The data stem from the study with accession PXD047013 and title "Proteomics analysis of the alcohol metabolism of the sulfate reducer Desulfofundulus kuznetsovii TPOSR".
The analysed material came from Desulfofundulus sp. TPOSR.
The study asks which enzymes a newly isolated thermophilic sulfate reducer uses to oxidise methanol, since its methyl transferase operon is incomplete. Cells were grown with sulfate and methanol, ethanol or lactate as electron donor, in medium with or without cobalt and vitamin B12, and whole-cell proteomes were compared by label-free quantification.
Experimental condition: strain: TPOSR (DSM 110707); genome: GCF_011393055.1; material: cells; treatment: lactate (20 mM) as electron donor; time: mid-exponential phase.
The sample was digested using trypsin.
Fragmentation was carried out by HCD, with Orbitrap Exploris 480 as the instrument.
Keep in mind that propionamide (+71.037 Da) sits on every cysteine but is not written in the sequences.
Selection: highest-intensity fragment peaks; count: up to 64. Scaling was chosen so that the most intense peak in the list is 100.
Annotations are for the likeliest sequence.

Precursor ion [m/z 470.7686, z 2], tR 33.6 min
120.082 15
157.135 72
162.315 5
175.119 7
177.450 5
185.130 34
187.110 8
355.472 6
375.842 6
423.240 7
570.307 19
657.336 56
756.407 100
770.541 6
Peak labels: y1 at 175.119, y3 at 423.240, y4 at 570.307, y5 at 657.336, y6 at 756.407, b2 at 185.130, a2 at 157.135, int VS at 187.110, immonium F at 120.082
Likeliest peptide: AIVSFFTR (99%)
Modified residues: none; Molecular formula: C45H69N11O11; Monoisotopic mass: 939.5178 Da; Cleavages seen: 5 of 7; Neutral mass: 939.523 Da; Order taken from the database: A1-I2, F6-T7